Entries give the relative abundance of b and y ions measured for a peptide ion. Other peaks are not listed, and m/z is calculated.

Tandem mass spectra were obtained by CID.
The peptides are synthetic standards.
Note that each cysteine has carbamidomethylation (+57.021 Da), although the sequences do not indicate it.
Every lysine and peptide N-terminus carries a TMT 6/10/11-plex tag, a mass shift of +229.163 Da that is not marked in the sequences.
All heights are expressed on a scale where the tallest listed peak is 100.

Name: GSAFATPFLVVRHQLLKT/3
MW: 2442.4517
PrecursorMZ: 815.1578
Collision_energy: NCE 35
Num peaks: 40
287.19 5 b1
374.22 13 b2
416.28 3 y5^2
445.26 21 b3
477.32 28 y2
484.81 8 y6^2
562.86 8 y7^2
590.41 23 y3
592.33 33 b4
612.39 13 y8^2
661.93 5 y9^2
663.37 44 b5
703.49 36 y4
718.47 15 y10^2
738.43 54 b12^2
764.41 100 b6
792.00 28 y11^2
806.96 23 b13^2
831.55 21 y5
840.53 59 y12^2
861.47 8 b7
870.99 28 b14^2
891.05 31 y13^2
926.57 31 y14^2
927.53 44 b15^2
968.61 44 y6
984.08 41 b16^2
1000.11 49 y15^2
1008.54 23 b8
1035.62 21 y16^2
1079.14 28 y17^2
1121.62 21 b9
1124.71 13 y7
1162.70 3 b17^2
1220.69 13 b10
1223.78 5 y8
1319.76 5 b11
1322.85 5 y9
1475.86 10 b12
1680.05 5 y12

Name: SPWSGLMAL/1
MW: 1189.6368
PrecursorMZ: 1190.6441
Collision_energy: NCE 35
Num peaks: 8
591.32 1 y6
600.33 10 b3
687.37 13 b4
744.39 22 b5
857.47 61 b6
874.45 33 y8
988.51 92 b7
1059.55 100 b8

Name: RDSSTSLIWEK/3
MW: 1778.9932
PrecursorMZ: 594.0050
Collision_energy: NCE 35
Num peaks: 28
188.64 2 y1^2
251.15 5 b2^2
338.18 7 b4^2
346.20 12 y3^2
376.28 54 y1
386.27 5 b1
388.71 2 b5^2
402.74 2 y4^2
432.22 16 b6^2
459.29 14 y5^2
488.77 55 b7^2
501.30 5 b2
502.80 4 y6^2
505.32 55 y2
545.31 66 b8^2
553.33 11 y7^2
638.35 34 b9^2
640.36 2 y9^2
675.36 2 b4
691.40 100 y3
697.87 5 y10^2
702.87 23 b10^2
776.41 11 b5
804.48 23 y4
863.44 2 b6
917.57 2 y5
976.53 21 b7
1089.61 18 b8

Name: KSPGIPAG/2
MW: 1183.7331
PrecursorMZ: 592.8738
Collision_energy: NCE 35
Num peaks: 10
244.13 21 y3
414.77 19 b4^2
471.31 100 b5^2
511.29 3 y6
519.84 9 b6^2
555.36 21 b7^2
587.43 3 b1
674.46 7 b2
828.53 3 b4
941.62 48 b5

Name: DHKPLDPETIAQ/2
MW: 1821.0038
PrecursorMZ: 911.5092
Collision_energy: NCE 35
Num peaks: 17
345.20 20 b1
432.25 3 y4
482.26 1 b2
582.84 89 b6^2
658.34 42 y6
695.89 15 b8^2
739.41 55 y11^2
746.41 5 b9^2
773.37 3 y7
802.96 27 b10^2
838.47 85 b11^2
839.51 30 b3
983.50 11 y9
1049.65 4 b5
1164.68 100 b6
1340.76 3 y10
1477.82 11 y11

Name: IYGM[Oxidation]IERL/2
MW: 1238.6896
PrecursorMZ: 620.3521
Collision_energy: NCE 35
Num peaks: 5
343.25 12 b1
554.80 25 b7^2
563.34 100 b3
897.45 25 y7
952.50 12 b6

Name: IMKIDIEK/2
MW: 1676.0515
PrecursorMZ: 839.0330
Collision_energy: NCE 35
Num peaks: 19
343.25 10 b1
376.28 29 y1
474.29 4 b2
505.32 11 y2
530.34 20 b5^2
586.88 3 b6^2
602.39 4 y6^2
618.40 97 y3
651.40 9 b7^2
667.91 18 y7^2
733.43 20 y4
831.55 11 b3
846.51 9 y5
944.64 14 b4
1059.66 100 b5
1172.75 9 b6
1203.77 9 y6
1301.79 23 b7
1334.81 19 y7

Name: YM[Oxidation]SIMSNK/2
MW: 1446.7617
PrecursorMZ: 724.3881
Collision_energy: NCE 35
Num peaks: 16
376.28 63 y1
393.23 72 b1
454.76 1 y6^2
490.32 40 y2
528.27 3 y7^2
540.27 28 b2
577.35 73 y3
627.30 27 b3
708.39 100 y4
740.39 35 b4
821.48 36 y5
871.43 27 b5
908.51 72 y6
958.46 16 b6
1055.54 45 y7
1072.50 21 b7

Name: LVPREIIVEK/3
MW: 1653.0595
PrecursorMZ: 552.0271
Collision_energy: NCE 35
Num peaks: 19
302.70 4 y3^2
348.24 3 b4^2
359.24 2 y4^2
376.28 43 y1
412.76 80 b5^2
469.31 66 b6^2
480.30 2 y6^2
505.32 93 y2
525.85 100 b7^2
539.38 1 b3
575.38 36 b8^2
604.39 91 y3
639.90 33 b9^2
717.47 29 y4
824.52 18 b5
830.55 9 y5
937.60 33 b6
1050.69 12 b7
1149.76 1 b8

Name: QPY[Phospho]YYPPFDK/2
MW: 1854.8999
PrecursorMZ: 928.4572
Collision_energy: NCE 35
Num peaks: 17
358.23 70 b1
376.28 37 y1
491.30 6 y2
638.37 2 y3
698.31 2 b3
735.42 8 y4
749.85 13 y9^2
832.48 77 y5
861.37 9 b4
995.54 11 y6
1024.44 42 b5
1121.49 2 b6
1158.60 4 y7
1365.61 4 b8
1401.63 15 y8
1480.64 32 b9
1498.69 100 y9

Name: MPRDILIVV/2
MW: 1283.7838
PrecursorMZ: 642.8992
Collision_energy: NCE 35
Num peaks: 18
217.15 3 y2
361.21 8 b1
365.20 28 b4^2
414.27 1 y7^2
421.74 3 b5^2
443.32 1 y4
458.26 1 b2
478.28 27 b6^2
534.83 95 b7^2
556.41 5 y5
584.36 100 b8^2
614.36 18 b3
729.39 8 b4
842.48 2 b5
924.59 16 y8
955.56 10 b6
1068.64 22 b7
1167.71 3 b8

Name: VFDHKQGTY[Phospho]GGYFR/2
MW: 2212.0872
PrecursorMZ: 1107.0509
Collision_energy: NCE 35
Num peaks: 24
329.24 1 b1
476.31 4 b2
485.25 2 y3
542.27 2 y4
591.33 100 b3
599.29 5 y5
728.39 6 b4
811.89 43 y11^2
842.32 2 y6
869.40 3 y12^2
942.94 9 y13^2
943.37 8 y7
946.46 2 b12^2
1000.39 17 y8
1020.00 11 b13^2
1085.65 17 b5
1213.71 14 b6
1270.73 2 b7
1371.78 1 b8
1485.71 6 y10
1622.77 57 y11
1737.79 2 y12
1884.86 2 y13
1891.91 1 b12

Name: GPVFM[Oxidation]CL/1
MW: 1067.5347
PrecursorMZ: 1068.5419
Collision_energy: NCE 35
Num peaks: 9
384.24 4 b2
439.17 5 y3
483.31 54 b3
586.24 10 y4
630.38 100 b4
685.30 9 y5
777.42 49 b5
782.36 58 y6
937.45 62 b6

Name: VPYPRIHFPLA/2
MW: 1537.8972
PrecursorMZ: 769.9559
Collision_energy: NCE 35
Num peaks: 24
300.19 4 y3
329.24 32 b1
421.76 1 b5^2
426.29 2 b2
447.26 4 y4
475.78 1 y8^2
546.83 7 b7^2
557.31 1 y9^2
584.32 5 y5
589.35 6 b3
605.84 6 y10^2
620.36 22 b8^2
668.89 11 b9^2
686.41 5 b4
697.40 7 y6
725.43 65 b10^2
842.51 2 b5
853.50 1 y7
950.56 8 y8
955.59 3 b6
1092.65 5 b7
1113.62 2 y9
1210.67 100 y10
1239.72 11 b8